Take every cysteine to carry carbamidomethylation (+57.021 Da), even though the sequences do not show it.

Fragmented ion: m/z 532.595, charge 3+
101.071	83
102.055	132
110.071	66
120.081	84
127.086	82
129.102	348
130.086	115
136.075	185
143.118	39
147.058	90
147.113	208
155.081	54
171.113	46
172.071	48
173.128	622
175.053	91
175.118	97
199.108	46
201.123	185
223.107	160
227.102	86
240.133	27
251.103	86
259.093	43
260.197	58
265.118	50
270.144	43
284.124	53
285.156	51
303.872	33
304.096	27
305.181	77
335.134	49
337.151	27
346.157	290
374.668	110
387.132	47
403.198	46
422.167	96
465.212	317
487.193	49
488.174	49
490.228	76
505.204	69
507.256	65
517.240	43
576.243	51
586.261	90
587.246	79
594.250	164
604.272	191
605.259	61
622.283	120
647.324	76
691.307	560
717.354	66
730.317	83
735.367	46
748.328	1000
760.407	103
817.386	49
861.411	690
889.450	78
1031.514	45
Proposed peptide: TVSYNGILGPECGTK
How sure: 99%
Next best: none
Calculated monoisotopic mass: 1594.7661 Da; Explained intensity: 81%; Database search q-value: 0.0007; Organism: Homo sapiens; Neutral mass: 1594.763 Da; Residues whose order the peaks leave open: T1-V2, S3-N5, G13-T14
Ion assignments: 147.11 = y1 | 305.18 = y3 | 465.21 = y4 | 594.25 = y5 | 691.31 = y6 | 346.16 = y6++ | 748.33 = y7 | 374.67 = y7++ | 861.41 = y8 | 1031.51 = y10 | 201.12 = b2 | 622.28 = b6 | 735.37 = b7 | 129.10 = y1-H2O | 130.09 = y1-NH3 | 576.24 = y5-H2O | 337.15 = y6-H2O++ | 730.32 = y7-H2O | 507.26 = y10-H2O++ | 270.14 = b3-H2O | 604.27 = b6-H2O | 605.26 = b6-NH3 | 717.35 = b7-H2O | 173.13 = a2 | 127.09 = internal GP-CO | 143.12 = internal GI-CO | 155.08 = internal GP | 171.11 = internal GI | 172.07 = internal NG | 199.11 = internal PE-CO | 223.11 = internal SY-CO | 227.10 = internal PE | 251.10 = internal SY | 284.12 = internal GPE | 285.16 = internal NGI | 335.13 = internal YNG | 387.13 = internal PEC | 422.17 = internal SYNG | 102.06 = immonium E | 136.08 = immonium Y

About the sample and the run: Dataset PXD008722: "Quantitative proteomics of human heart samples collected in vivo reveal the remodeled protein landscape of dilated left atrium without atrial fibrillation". The analysed material came from Homo sapiens. Recorded for this sample: material: right atrium biopsy; clinical group: mitral valve regurgitation; fraction: 1. Peptides were generated by digestion with trypsin. Acquisition details: instrument Q Exactive, fragmentation HCD.